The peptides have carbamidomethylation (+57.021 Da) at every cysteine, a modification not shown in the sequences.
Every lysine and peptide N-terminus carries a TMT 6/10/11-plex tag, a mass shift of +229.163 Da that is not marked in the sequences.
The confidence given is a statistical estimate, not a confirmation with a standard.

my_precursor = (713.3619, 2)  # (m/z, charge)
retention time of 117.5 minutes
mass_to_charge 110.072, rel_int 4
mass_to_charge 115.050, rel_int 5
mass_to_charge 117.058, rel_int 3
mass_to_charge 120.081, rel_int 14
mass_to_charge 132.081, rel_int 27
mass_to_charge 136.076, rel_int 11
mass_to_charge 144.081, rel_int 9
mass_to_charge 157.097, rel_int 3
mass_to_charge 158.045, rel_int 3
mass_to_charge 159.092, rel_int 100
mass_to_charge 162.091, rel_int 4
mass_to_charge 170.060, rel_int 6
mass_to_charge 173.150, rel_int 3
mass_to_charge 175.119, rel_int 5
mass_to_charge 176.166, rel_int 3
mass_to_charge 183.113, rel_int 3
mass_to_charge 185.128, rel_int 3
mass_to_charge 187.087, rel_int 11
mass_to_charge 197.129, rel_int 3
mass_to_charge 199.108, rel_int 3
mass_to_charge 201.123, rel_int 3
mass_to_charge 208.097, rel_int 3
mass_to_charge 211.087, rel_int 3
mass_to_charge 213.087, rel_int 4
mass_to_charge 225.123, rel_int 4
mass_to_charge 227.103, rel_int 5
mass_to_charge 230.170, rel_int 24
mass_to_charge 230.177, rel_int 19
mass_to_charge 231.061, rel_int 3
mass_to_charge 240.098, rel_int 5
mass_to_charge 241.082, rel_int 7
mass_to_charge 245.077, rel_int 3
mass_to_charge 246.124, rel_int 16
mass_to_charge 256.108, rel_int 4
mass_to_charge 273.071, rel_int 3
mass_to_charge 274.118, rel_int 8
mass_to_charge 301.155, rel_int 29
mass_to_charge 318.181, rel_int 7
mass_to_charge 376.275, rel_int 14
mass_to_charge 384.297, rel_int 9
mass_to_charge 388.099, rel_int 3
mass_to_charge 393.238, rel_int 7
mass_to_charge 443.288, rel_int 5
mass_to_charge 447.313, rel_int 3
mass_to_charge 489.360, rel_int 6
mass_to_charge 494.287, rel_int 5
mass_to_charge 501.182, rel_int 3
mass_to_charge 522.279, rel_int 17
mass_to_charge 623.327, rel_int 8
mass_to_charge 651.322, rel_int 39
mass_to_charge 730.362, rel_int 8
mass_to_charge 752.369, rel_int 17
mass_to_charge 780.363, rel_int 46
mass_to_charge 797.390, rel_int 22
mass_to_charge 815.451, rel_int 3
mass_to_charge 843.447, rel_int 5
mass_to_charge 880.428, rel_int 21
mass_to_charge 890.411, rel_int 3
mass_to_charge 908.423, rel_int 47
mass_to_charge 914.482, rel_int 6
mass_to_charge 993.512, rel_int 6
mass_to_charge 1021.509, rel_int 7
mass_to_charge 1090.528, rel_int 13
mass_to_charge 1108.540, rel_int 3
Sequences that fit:
1. YEEEQLSWL (0.99)
Modified residues: only the fixed ones | Molecular formula: C63[13C]4H97N12[15N]O21 | Precursor error: +4.6 ppm | Explained intensity: 60% | Bond coverage: 7 of 8 | From protein: Vacuolar protein sorting-associated protein 18 homolog (VPS18, Q9P253)
What each peak is:
- y2, 318.18
- b1, 393.24
- b2, 522.28
- b3, 651.32
- b4, 780.36
- b5, 908.42
- b6, 1021.51
- b7, 1108.54
- b5-H2O, 890.41
- b7-H2O, 1090.53
- a2, 494.29
- a3, 623.33
- a4, 752.37
- a5, 880.43
- a6, 993.51
- int LS-H2O, 183.11
- int LS, 201.12
- int SW-CO, 246.12
- int SW-H2O, 256.11
- int SW, 274.12
- Imm-Y, 136.08
- Imm-W, 159.09
- intact tag, 230.17

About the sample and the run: organism=Homo sapiens. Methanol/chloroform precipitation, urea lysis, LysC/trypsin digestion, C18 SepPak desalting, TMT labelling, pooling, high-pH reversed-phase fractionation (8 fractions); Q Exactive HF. The sample: run type: fraction series; material: cells; fraction: 2. Proteins were cut into peptides with trypsin. Instrument and fragmentation method: Q Exactive HF, HCD.